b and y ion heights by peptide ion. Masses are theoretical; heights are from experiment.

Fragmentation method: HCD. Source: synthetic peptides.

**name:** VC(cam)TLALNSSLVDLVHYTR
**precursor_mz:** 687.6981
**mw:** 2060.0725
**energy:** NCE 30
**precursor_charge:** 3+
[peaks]
175.119	1853 (y1),
260.106	6161 (b2),
361.154	2319 (b3),
439.230	2186 (y3),
576.289	6557 (y4),
645.346	2446 (y11²⁺),
702.367	7050 (y12²⁺),
758.910	6708 (y13²⁺),
788.441	2225 (y6),
794.428	9999 (y14²⁺),
850.970	4455 (y15²⁺),
901.494	7763 (y16²⁺),
903.468	5932 (y7),
1002.537	5693 (y8),
1115.621	3369 (y9),
1202.653	2414 (y10),
1403.728	2280 (y12)
END

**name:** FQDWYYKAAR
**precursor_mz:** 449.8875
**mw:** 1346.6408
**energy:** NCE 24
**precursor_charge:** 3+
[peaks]
175.119	515 (y1),
246.156	215 (y2),
276.134	1446 (b2),
304.679	233 (y5²⁺),
317.193	1196 (y3),
386.211	1141 (y6²⁺),
391.161	370 (b3),
445.288	1495 (y4),
479.251	2474 (y7²⁺),
536.764	9999 (y8²⁺),
600.793	4572 (y9²⁺),
608.352	1714 (y5),
771.415	1492 (y6)
END

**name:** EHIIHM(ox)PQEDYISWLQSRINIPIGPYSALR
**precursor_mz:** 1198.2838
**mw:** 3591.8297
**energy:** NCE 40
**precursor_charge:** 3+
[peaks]
175.119	2607 (y1),
267.109	9999 (b2),
288.203	436 (y2),
359.240	288 (y3),
380.193	9301 (b3),
493.277	1606 (b4),
630.336	873 (b5),
706.388	312 (y6),
735.433	303 (y13²⁺),
763.410	1196 (y7),
777.371	345 (b6),
973.547	3371 (y9),
992.560	535 (y17²⁺),
1036.076	361 (y18²⁺),
1174.150	1583 (y20²⁺),
1200.674	383 (y11),
1231.663	494 (y21²⁺),
1313.758	646 (y12),
1408.740	2287 (y24²⁺)
END

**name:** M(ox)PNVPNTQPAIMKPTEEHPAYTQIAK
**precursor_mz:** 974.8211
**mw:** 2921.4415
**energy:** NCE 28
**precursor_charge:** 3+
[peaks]
147.113	454 (y1),
218.150	479 (y2),
245.095	2416 (b2),
331.234	392 (y3),
359.138	1540 (b3),
458.207	5751 (b4),
560.340	377 (y5),
742.873	973 (y13²⁺),
806.920	583 (y14²⁺),
872.440	701 (y15²⁺),
891.493	2435 (y8),
898.409	899 (b8),
1013.027	2612 (y18²⁺),
1028.552	660 (y9),
1066.499	336 (b10),
1127.580	473 (y20²⁺),
1179.583	541 (b11),
1184.602	428 (y21²⁺),
1233.128	9999 (y22²⁺),
1282.662	1041 (y23²⁺),
1339.684	440 (y24²⁺),
1484.738	2917 (y13),
1612.833	348 (y14),
1743.873	415 (y15)
END

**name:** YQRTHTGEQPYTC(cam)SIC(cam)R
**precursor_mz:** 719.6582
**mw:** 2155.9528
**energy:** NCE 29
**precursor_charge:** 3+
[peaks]
175.119	580 (y1),
335.150	598 (y2),
343.672	576 (b5²⁺),
394.196	1001 (b6²⁺),
422.707	1028 (b7²⁺),
448.230	734 (b3),
448.234	734 (y3),
487.228	3654 (b8²⁺),
528.734	3672 (y8²⁺),
535.266	1021 (y4),
551.257	8954 (b9²⁺),
599.784	990 (b10²⁺),
681.315	702 (b11²⁺),
686.337	2364 (b5),
695.296	2646 (y5),
796.344	5551 (y6),
933.423	671 (y15²⁺),
959.407	2108 (y7),
973.449	2788 (b8),
1056.460	9999 (y8),
1101.507	3100 (b9),
1370.583	515 (y11)
END

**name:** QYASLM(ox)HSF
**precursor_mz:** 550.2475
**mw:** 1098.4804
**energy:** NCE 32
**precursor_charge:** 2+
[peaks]
166.086	3864 (y1),
253.118	3261 (y2),
292.129	2052 (b2),
325.652	933 (y5²⁺),
363.166	1384 (b3),
369.168	1632 (y6²⁺),
390.177	9999 (y3),
404.687	931 (y7²⁺),
450.198	615 (b4),
467.708	1919 (b8²⁺),
537.213	7187 (y4),
650.297	3877 (y5),
737.329	8881 (y6),
808.366	7280 (y7),
971.429	1143 (y8)
END

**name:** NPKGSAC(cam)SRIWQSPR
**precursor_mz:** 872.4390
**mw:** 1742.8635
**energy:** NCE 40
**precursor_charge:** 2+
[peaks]
175.119	9999 (y1),
212.103	2998 (b2),
272.172	5185 (y2),
340.198	2005 (b3),
359.204	3894 (y3),
397.219	1423 (b4),
487.262	1637 (y4),
673.342	5688 (y5),
766.891	2051 (y13²⁺),
786.426	3054 (y6),
815.418	4013 (y14²⁺),
958.452	1813 (b9),
1404.680	2499 (y12)
END

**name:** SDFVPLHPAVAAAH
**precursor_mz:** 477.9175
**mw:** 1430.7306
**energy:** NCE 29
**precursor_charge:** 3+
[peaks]
156.077	3222 (y1),
203.066	2563 (b2),
227.114	701 (y2),
298.151	292 (y3),
318.677	686 (y7²⁺),
350.135	3051 (b3),
369.188	453 (y4),
387.206	3559 (y8²⁺),
443.748	339 (y9²⁺),
449.203	96 (b4),
468.257	315 (y5),
492.275	9999 (y10²⁺),
539.294	335 (y6),
541.809	2153 (y11²⁺),
567.801	275 (b11²⁺),
603.319	209 (b12²⁺),
615.343	731 (y12²⁺),
636.346	5014 (y7),
672.857	139 (y13²⁺),
773.405	678 (y8),
886.489	149 (y9),
983.542	695 (y10)
END

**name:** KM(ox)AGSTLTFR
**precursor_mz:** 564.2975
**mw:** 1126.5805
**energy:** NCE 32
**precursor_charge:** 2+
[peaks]
175.119	1234 (y1),
276.138	748 (b2),
322.187	333 (y2),
347.175	216 (b3),
404.196	130 (b4),
423.235	650 (y3),
500.250	464 (y9²⁺),
536.319	589 (y4),
637.367	921 (y5),
705.360	205 (b7),
724.399	1125 (y6),
781.420	3584 (y7),
806.408	153 (b8),
852.457	9999 (y8),
953.476	154 (b9),
999.493	3447 (y9)
END

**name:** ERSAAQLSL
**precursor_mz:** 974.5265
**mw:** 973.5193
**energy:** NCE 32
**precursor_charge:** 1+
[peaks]
286.151	1437 (b2),
373.183	971 (b3),
444.220	723 (b4),
460.277	699 (y4),
515.257	1836 (b5),
643.316	1708 (b6),
756.400	1222 (b7),
843.432	5131 (b8),
845.484	9999 (y8)
END

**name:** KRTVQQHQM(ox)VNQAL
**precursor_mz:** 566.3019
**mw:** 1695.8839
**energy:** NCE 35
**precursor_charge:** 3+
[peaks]
132.102	5727 (y1),
203.139	3091 (y2),
285.203	187 (b2),
331.198	100 (y3),
386.251	93 (b3),
439.751	1341 (b7²⁺),
485.319	378 (b4),
503.781	2459 (b8²⁺),
577.298	5644 (b9²⁺),
626.833	4807 (b10²⁺),
683.854	9999 (b11²⁺),
741.437	843 (b6),
747.883	7402 (b12²⁺),
783.402	1952 (b13²⁺),
784.902	239 (y13²⁺),
878.495	1032 (b7),
1006.554	443 (b8)
END

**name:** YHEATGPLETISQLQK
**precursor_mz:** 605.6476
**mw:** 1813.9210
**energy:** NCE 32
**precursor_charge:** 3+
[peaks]
147.113	1022 (y1),
275.171	1183 (y2),
301.130	1964 (b2),
330.143	215 (b6²⁺),
378.669	2768 (b7²⁺),
388.255	1578 (y3),
430.172	1208 (b3),
435.211	766 (b8²⁺),
499.733	648 (b9²⁺),
501.209	706 (b4),
516.314	980 (y4),
550.256	664 (b10²⁺),
578.832	151 (y10²⁺),
602.257	820 (b5),
603.346	9999 (y5),
659.278	9770 (b6),
716.430	3244 (y6),
756.331	778 (b7),
817.478	5073 (y7),
869.415	3715 (b8),
946.520	2820 (y8),
998.458	1835 (b9),
1059.604	495 (y9),
1099.505	1125 (b10)
END

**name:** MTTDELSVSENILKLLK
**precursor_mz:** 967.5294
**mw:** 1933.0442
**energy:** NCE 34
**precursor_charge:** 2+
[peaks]
147.113	2568 (y1),
233.095	4277 (b2),
260.197	3276 (y2),
373.281	2524 (y3),
449.170	2900 (b4),
501.376	3674 (y4),
578.213	1748 (b5),
614.460	2993 (y5),
841.587	1592 (y7),
1057.662	8691 (y9),
1156.730	3925 (y10),
1243.762	9999 (y11),
1356.846	3161 (y12)
END